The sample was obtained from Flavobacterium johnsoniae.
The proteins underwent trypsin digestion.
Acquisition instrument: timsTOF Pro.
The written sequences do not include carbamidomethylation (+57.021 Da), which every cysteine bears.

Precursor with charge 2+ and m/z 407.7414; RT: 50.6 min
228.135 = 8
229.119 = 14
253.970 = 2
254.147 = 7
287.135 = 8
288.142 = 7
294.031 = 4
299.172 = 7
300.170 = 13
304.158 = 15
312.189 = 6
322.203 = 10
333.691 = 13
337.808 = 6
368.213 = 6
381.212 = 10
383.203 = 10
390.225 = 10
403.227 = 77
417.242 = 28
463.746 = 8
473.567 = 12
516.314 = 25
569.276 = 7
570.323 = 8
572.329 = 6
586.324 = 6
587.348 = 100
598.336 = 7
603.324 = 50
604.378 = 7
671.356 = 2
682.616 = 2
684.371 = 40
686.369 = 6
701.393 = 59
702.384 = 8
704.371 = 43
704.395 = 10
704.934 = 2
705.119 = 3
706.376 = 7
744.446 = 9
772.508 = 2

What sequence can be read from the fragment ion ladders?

Taking the precursor at m/z 407.7414 with its charge of 2+, we get a neutral mass of 813.468 Da.

Reading the y ions from the C-terminus, with water plus a proton (19.018) as the start:
y2 304.158: +285.140 = a gap that may be E + R, or V + W (this step gives no order)
y3 403.227: +99.069 = V
y4 516.314: +113.087 = L/I
y5 587.348: +71.034 = A
y6 701.393: +114.045 = N
Going from the last y ion to the whole peptide (MH+): 113.08 = L/I

b ladder, starting at 1.007 for a proton, read from the N-terminus:
b2 228.135: +227.128 = a gap that may be A + R, or L/I + N, or Q + V (this step gives no order)
b3 299.172: +71.037 = A

These steps get as far as LNALV<gap 285.140>, leaving the gaps open. L is written for L/I.

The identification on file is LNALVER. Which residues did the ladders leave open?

The gap of 285.140 is ER, calculated 285.144.
Whole peptide: calculated 813.471 Da, measured 813.468.

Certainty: 0.99
Interpreted peaks: 587.348 is y5 | 403.227 is y3 | 701.393 is y6 | 684.371 is y6-NH3 | 516.314 is y4 | 304.158 is y2 | 229.119 is VE internal | 228.135 is b2 | 287.135 is y2-NH3 | 570.323 is y5-NH3 | 299.172 is b3